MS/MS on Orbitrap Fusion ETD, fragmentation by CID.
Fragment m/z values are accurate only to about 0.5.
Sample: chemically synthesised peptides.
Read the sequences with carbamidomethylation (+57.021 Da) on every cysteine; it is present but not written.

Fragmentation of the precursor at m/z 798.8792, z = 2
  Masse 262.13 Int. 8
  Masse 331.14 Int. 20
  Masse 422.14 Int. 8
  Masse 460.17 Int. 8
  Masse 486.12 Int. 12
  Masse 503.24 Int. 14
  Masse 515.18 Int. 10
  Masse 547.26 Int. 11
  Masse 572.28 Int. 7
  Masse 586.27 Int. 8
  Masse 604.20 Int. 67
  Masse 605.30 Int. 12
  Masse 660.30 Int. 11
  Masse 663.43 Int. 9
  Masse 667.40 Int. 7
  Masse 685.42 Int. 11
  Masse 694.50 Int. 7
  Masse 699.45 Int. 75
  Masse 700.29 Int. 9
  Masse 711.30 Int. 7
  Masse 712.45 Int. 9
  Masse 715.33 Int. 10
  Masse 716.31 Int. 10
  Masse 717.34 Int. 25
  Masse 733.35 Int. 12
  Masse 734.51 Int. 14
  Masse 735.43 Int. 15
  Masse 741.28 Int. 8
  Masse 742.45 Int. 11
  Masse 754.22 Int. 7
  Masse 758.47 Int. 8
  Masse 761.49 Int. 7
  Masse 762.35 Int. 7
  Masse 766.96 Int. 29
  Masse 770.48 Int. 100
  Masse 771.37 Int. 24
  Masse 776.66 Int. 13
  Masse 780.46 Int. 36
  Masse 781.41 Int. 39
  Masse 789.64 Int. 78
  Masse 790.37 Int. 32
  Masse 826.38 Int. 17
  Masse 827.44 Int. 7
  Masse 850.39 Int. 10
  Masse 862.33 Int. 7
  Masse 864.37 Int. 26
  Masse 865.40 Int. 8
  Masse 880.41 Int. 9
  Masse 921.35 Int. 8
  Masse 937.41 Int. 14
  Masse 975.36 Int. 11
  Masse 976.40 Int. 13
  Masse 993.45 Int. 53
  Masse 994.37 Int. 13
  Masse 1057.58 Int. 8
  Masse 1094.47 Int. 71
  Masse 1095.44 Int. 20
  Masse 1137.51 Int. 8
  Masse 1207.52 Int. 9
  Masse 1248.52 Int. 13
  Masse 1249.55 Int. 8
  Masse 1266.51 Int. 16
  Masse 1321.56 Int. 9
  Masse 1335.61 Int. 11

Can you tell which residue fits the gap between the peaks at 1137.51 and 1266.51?
Peak-to-peak difference 129.00; matches glutamate (E), residue mass 129.04.

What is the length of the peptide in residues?
Residues: 14.

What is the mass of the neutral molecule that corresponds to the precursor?
Subtract 1.00728 from the m/z and multiply the result by 2: 1595.744 Da.

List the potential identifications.
- M(+15.99)QNLTEFIGSEPSK (99%)

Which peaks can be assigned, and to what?
331.14: y(3), 460.17: y(4), 486.12: b(4)-NH3, 503.24: b(4), 547.26: y(5), 604.20: y(6) or b(5), 715.33: b(6)-H2O, 717.34: y(7), 733.35: b(6), 789.64: precursor-H2O^2, 862.33: b(7)-H2O, 864.37: y(8), 865.40: y(8) iso1, 880.41: b(7), 975.36: b(8)-H2O or y(9)-H2O, 976.40: b(8)-NH3 or y(9)-NH3, 993.45: y(9), 994.37: y(9) iso1, 1094.47: y(10), 1095.44: y(10) iso1, 1137.51: b(10), 1207.52: y(11), 1248.52: b(11)-H2O, 1249.55: b(11)-H2O iso1, 1266.51: b(11), 1321.56: y(12), 1335.61: a(12)